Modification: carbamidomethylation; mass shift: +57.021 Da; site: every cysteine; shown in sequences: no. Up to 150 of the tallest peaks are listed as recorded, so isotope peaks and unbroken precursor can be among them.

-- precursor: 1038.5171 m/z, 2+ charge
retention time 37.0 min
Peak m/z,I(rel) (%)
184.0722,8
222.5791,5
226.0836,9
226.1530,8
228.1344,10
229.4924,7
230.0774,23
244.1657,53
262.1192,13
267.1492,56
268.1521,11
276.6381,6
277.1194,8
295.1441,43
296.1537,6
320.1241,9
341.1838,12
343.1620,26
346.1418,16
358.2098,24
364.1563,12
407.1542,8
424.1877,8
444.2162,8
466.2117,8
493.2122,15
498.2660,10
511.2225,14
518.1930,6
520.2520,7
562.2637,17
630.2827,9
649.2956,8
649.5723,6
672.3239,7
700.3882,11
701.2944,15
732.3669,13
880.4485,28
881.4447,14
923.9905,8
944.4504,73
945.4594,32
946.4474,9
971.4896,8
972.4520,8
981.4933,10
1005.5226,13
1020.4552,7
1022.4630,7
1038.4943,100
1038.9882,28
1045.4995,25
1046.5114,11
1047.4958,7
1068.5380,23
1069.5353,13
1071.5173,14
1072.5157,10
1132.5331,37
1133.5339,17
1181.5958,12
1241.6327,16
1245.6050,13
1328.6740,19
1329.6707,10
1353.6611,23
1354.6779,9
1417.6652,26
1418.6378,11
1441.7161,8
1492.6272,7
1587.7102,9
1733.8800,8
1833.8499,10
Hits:
- NDIYELSHVNFCLLNPK | 0.99
Modified residues: only the fixed ones
Chemical formula: C93H142N24O28S
Monoisotopic mass: 2075.0146 Da
Error: +2.4 ppm
Bond coverage: 10 of 16
Observed mass: 2075.020 Da
Peak identities:
230.0774  b2
244.1657  y2
341.1838  y3-NH3
343.1620  b3
358.2098  y3
923.9905  y15++
944.4504  a8
945.4594  a8 isotope
972.4520  b8
981.4933  y16++
1005.5226  y8
1071.5173  b9
1072.5157  b9 isotope
1241.6327  y10
1328.6740  y11
1329.6707  y11 isotope
1492.6272  b12
1587.7102  b13-H2O
1733.8800  y14

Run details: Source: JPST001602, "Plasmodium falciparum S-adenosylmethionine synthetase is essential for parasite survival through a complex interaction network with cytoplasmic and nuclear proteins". Experimental condition: organism: Plasmodium falciparum; strain: NF54; extract: streptavidin pull-down of biotinylated proteins; method: nanoLC-MS/MS Orbitrap Exploris 480 DDA positive mode. The digesting enzyme was trypsin. Spectra were acquired by HCD fragmentation.